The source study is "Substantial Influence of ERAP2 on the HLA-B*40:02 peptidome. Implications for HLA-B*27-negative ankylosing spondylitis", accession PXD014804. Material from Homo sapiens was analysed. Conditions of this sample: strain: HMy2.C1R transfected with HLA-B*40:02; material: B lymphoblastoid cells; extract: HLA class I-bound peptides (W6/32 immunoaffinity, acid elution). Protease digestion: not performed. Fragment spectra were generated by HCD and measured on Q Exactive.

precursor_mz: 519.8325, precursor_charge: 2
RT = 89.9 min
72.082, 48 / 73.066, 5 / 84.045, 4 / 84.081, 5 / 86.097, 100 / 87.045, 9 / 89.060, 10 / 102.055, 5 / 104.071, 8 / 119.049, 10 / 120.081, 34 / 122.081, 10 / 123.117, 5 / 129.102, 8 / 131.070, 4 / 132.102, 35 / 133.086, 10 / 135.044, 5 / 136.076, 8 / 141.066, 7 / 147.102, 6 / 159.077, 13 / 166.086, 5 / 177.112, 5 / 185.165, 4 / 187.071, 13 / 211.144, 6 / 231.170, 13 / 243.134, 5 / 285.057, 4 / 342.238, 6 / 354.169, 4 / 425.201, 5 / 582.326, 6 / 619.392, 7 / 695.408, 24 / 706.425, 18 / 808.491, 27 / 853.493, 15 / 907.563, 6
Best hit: KDQPIILVL (confidence 0.80)
Measured neutral mass: 1037.650 Da
Peak annotations: Imm-V at 72.082; Imm-Q-NH3 at 84.045; Imm-K-NH3 at 84.081; Imm-L/I at 86.097; y(1) at 132.102; int. PI at 211.144; y(2) at 231.170; b(5) at 582.326; b(6) at 695.408; b(7) at 808.491; b(8) at 907.563